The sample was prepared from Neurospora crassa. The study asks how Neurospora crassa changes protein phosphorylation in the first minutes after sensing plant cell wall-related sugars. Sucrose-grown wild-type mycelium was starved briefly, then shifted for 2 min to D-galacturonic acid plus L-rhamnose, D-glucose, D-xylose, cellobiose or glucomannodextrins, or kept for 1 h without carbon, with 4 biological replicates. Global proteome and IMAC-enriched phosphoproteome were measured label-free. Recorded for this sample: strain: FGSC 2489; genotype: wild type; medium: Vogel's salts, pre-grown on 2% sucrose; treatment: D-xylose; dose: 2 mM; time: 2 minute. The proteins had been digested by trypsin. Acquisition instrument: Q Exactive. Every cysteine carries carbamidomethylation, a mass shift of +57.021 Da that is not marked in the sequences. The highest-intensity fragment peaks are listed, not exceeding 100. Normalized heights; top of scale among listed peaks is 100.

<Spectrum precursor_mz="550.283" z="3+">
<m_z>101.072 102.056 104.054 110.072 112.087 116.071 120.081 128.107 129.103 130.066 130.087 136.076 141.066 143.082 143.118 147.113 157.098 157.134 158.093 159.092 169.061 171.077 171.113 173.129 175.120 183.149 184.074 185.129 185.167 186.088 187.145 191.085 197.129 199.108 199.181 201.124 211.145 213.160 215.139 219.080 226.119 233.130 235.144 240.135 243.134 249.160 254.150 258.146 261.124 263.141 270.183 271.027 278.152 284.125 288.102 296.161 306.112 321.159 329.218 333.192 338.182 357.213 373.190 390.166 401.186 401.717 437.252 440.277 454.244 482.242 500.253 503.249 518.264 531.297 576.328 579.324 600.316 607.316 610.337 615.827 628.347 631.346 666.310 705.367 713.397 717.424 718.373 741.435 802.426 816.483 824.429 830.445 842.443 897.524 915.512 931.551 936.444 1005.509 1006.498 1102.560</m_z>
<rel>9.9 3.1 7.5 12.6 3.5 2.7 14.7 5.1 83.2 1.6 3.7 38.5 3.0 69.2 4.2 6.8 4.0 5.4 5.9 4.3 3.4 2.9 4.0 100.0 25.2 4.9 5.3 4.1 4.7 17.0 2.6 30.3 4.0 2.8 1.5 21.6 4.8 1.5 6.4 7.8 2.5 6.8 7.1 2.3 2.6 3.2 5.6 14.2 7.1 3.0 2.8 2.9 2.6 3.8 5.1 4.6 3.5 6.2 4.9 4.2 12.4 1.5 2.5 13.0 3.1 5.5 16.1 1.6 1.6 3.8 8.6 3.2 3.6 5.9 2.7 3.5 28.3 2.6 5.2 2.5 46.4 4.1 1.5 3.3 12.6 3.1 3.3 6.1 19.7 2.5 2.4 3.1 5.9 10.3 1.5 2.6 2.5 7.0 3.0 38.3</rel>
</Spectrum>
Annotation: E immonium 102.056; M immonium 104.054; R-NH3 immonium 112.087; Y immonium 136.076; y1-NH3 158.093; y1 175.120; a2 191.085; b2 219.080; b3-H2O 288.102; b3 306.112; y2-NH3 321.159; int SIK 329.218; y2 338.182; int PYE 390.166; b4-H2O 401.186; y3 437.252; y7²⁺ 503.249; int KPYE 518.264; y4 600.316; y9-NH3²⁺ 607.316; y9²⁺ 615.827; int PYEIY 666.310; y5 713.397; y6-H2O 824.429; y6 842.443; b8 936.444; y7 1005.509; y8 1102.560
Proposed peptide: SMSIKPYEIYVYR (very strong, 99%)
Modifications: none; Intensity explained: 31%; Bonds covered: 11 of 12; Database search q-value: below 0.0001; Protein match: Cation-transporting ATPase 4 (NCU04898, Q7S1D7); Position in protein: 252-264; Organism: Neurospora crassa; Observed mass: 1647.827 Da; Order taken from the database: S1-M2